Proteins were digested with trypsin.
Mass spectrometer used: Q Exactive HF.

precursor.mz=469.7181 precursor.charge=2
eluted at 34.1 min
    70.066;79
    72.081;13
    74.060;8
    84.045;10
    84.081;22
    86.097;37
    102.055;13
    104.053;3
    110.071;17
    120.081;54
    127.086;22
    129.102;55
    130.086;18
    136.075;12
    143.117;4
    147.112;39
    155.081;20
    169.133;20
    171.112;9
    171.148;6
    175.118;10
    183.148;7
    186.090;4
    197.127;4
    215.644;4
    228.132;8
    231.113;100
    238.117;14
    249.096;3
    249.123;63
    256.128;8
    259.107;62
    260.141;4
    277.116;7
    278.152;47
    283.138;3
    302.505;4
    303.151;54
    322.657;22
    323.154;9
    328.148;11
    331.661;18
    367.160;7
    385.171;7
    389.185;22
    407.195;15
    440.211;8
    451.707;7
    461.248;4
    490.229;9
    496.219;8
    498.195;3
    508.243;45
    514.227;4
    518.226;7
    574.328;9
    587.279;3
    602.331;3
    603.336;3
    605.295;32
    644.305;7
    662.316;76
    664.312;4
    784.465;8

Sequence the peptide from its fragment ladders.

A precursor at m/z 469.7181 with charge 2+ means a neutral mass of 937.422 Da.

y series, reading in from the C-terminus, initial value water plus a proton (19.018):
y1 147.112: +128.094 = K
y2 278.152: +131.040 = M
y3 407.195: +129.043 = E
y4 508.243: +101.048 = T
y5 605.295: +97.052 = P
y6 662.316: +57.021 = G
Interval from the last y ion to the full peptide (MH+): 276.11 = tentatively E + F, order unknown

Result: {276.11}GPTEMK, incomplete where a mass is shown.

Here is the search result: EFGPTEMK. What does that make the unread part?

276.11 Da is EF, whose residues add up to 276.111.
Total: 937.422 Da calculated, 937.422 Da from the precursor.

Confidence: very strong, 99%
Identified fragments:
70.066: Imm-P
74.060: Imm-T
84.045: Imm-E-H2O
84.081: Imm-K-NH3
102.055: a1
104.053: Imm-M
120.081: Imm-F
127.086: int. GP-CO
129.102: y1-H2O
130.086: y1-NH3
147.112: y1
155.081: int. GP
238.117: int. GPT-H2O
249.123: a2
256.128: int. GPT
259.107: b2-H2O
260.141: y2-H2O
277.116: b2
278.152: y2
303.151: y5^2
322.657: y6-H2O^2
328.148: int. PTE
331.661: y6^2
385.171: int. GPTE
389.185: y3-H2O
407.195: y3
490.229: y4-H2O
508.243: y4
514.227: b5-H2O
587.279: y5-H2O
605.295: y5
644.305: y6-H2O
662.316: y6